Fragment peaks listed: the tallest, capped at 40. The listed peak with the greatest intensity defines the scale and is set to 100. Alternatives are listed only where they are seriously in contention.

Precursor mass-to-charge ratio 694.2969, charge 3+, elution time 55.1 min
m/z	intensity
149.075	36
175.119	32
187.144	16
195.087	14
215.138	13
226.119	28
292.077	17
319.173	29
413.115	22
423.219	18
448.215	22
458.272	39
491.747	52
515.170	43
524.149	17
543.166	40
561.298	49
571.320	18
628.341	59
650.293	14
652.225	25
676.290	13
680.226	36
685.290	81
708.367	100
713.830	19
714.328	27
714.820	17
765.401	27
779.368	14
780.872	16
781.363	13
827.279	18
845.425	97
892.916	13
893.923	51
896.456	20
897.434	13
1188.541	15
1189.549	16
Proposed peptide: M[+15.9949]C[+47.9847]PQLQQYEMHGPEGLR
Confidence: doubtful
Neutral mass: 2079.869 Da
Ions assigned:
149.075	36	?
175.119	32	y1
187.144	16	?
195.087	14	?
215.138	13	?
226.119	28	?
292.077	17	?
319.173	29	?
413.115	22	?
423.219	18	?
448.215	22	?
458.272	39	?
491.747	52	?
515.170	43	?
524.149	17	b4
543.166	40	?
561.298	49	?
571.320	18	y5
628.341	59	y6
650.293	14	y11-NH3^2
652.225	25	?
676.290	13	?
680.226	36	?
685.290	81	?
708.367	100	?
713.830	19	y12-H2O^2
714.328	27	y12-NH3^2
714.820	17	?
765.401	27	y7
779.368	14	?
780.872	16	?
781.363	13	?
827.279	18	?
845.425	97	?
892.916	13	?
893.923	51	?
896.456	20	?
897.434	13	?
1188.541	15	y10
1189.549	16	y10 13C

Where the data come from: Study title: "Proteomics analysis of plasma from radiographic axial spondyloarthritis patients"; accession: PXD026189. This sample is of Homo sapiens origin. Enzymatic digestion was performed using trypsin. Mass spectrometer: Q Exactive HF.